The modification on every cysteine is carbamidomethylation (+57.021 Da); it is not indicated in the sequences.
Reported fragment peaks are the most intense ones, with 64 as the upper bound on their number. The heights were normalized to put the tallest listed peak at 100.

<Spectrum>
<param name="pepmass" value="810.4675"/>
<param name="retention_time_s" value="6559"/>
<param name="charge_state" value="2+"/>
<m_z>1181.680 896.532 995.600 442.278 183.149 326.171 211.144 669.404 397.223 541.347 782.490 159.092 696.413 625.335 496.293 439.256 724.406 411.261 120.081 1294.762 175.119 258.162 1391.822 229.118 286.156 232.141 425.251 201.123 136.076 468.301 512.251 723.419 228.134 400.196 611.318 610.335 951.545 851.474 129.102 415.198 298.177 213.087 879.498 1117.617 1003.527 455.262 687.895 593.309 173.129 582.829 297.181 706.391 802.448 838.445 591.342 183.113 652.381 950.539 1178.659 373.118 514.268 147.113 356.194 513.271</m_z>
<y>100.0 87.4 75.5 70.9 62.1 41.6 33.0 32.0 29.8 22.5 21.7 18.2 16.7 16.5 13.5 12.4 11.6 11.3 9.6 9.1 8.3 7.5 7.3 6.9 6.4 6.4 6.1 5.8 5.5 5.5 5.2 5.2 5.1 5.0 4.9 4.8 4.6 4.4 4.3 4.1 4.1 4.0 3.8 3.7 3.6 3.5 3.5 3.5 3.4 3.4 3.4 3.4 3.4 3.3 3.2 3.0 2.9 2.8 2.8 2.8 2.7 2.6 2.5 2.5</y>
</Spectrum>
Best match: LDPIWVNLQVPLGR (very strong, 99%)
Chemical formula: C76H122N20O19
Intensity explained: 91%
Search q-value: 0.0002
Matched peaks: 1181.680 y10; 896.532 y8; 995.600 y9; 442.278 y4; 183.149 int(PI-28); 326.171 b3; 211.144 int(PI); 669.404 y6; 397.223 int(PIW); 541.347 y5; 782.490 y7; 159.092 imm W; 696.413 y12^2; 625.335 b5; 496.293 int(PIWV); 439.256 b4; 724.406 b6; 411.261 a4; 1294.762 y11; 175.119 y1; 258.162 int(WV-28); 1391.822 y12; 229.118 b2; 286.156 int(WV); 232.141 y2; 425.251 y4-17; 201.123 a2; 512.251 int(DPIW); 723.419 int(PIWVNL); 228.134 int(NL); 400.196 int(WVN); 610.335 int(PIWVN); 298.177 a3; 213.087 int(DP); 879.498 y8-17; 455.262 int(VNLQ); 687.895 y12-17^2; 582.829 y10-17^2; 706.391 b6-18; 838.445 b7; 591.342 y10^2; 652.381 y6-17; 1178.659 b10; 356.194 int(NLQ)

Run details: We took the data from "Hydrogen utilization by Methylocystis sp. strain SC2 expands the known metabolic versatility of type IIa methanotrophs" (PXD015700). The sample analysed here came from Methylocystis hydrogenophila. Recorded for this sample: strain: SC2; material: cells. The proteins had been digested by trypsin. Tandem mass spectra were obtained on Q Exactive.